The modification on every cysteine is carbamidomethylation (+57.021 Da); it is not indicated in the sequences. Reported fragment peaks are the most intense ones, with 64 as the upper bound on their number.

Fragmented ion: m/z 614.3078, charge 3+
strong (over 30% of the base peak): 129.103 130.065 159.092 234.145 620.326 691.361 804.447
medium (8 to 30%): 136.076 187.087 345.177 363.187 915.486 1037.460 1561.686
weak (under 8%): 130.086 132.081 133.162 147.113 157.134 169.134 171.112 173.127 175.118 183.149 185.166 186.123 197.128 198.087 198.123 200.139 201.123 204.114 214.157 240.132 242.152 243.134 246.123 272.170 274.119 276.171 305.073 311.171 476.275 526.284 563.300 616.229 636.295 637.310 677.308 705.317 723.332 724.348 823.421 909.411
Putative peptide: FKGSESSWQLAGSLESK - 0.99
Modified residues: none
Mass error: +0.7 ppm
Matched intensity: 73%
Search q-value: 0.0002
Observed mass: 1839.902 Da
Order not fixed by the main ion series: F1-K2, G3-S6
Ions assigned: 159.092 = Imm-W, 691.361 = y7, 620.326 = y6, 129.103 = y1-H2O, 804.447 = y8, 234.145 = y2, 363.187 = y3, 345.177 = y3-H2O, 915.486 = y9-NH3, 1037.460 = b9, 723.332 = b7, 563.300 = y5, 147.113 = y1, 476.275 = y4, 276.171 = b2, 246.123 = int. SW-CO, 909.411 = b8, 274.119 = int. SW, 636.295 = b6, 243.134 = int. LE, 130.086 = y1-NH3, 214.157 = int. QL-CO, 705.317 = b7-H2O, 201.123 = int. SL, 186.123 = int. KG, 242.152 = int. QL, 173.127 = int. SL-CO

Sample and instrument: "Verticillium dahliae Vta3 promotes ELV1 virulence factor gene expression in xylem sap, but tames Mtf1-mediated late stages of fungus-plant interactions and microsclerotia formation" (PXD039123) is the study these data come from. The analysed material came from Verticillium dahliae JR2. Sample conditions: strain: JR2; material: mycelium; medium: potato dextrose medium; time: 5 days growth; extract: GFP-Trap pull-down eluate. Peptides were produced with trypsin as the protease. These spectra were measured on Q Exactive HF. Fragments with a clear isotope pattern were recalculated as singly charged ions.